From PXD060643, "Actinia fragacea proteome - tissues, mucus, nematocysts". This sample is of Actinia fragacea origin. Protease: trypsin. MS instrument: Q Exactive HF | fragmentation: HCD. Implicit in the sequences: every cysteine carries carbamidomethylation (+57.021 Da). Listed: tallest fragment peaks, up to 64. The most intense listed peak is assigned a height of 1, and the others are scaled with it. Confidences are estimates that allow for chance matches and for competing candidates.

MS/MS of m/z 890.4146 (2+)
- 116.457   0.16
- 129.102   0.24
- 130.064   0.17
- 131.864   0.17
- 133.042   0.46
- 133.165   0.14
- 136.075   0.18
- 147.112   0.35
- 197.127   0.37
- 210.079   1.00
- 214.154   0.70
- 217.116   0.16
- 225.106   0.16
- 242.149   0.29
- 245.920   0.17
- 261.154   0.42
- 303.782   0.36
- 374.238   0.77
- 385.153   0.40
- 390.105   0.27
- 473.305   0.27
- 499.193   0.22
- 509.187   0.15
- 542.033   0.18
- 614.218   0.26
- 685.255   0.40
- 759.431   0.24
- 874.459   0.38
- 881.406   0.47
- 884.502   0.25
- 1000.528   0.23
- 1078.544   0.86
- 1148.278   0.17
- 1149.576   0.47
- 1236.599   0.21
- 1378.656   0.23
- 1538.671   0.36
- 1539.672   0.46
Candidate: QLCDNAGFDATNVLNK [99%]
Formula: C74H118N22O27S
Calculated monoisotopic mass: 1778.8257 Da
Error: -6.2 ppm
Explained intensity: 67%
Bonds covered: 10 of 15
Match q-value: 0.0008
Protein match: T-complex protein 1 subunit eta (LOC116302200, A0A6P8IK41)
Location: 447-462
Measured neutral mass: 1778.815 Da
Peak labels:
- 116.457   0.16 [?]
- 129.102   0.24 [y1-H2O]
- 130.064   0.17 [?]
- 131.864   0.17 [?]
- 133.042   0.46 [imm(C(cam))]
- 133.165   0.14 [?]
- 136.075   0.18 [?]
- 147.112   0.35 [y1]
- 197.127   0.37 [?]
- 210.079   1.00 [?]
- 214.154   0.70 [a2]
- 217.116   0.16 [?]
- 225.106   0.16 [?]
- 242.149   0.29 [b2]
- 245.920   0.17 [?]
- 261.154   0.42 [y2]
- 303.782   0.36 [?]
- 374.238   0.77 [y3]
- 385.153   0.40 [b3-NH3]
- 390.105   0.27 [CDN internal]
- 473.305   0.27 [y4]
- 499.193   0.22 [b4-H2O]
- 509.187   0.15 [?]
- 542.033   0.18 [?]
- 614.218   0.26 [b5-NH3]
- 685.255   0.40 [b6-NH3]
- 759.431   0.24 [y7]
- 874.459   0.38 [y8]
- 881.406   0.47 [precursor-H2O++]
- 884.502   0.25 [?]
- 1000.528   0.23 [?]
- 1078.544   0.86 [y10]
- 1148.278   0.17 [?]
- 1149.576   0.47 [y11]
- 1236.599   0.21 [?]
- 1378.656   0.23 [y13]
- 1538.671   0.36 [y14]
- 1539.672   0.46 [y14 M+1]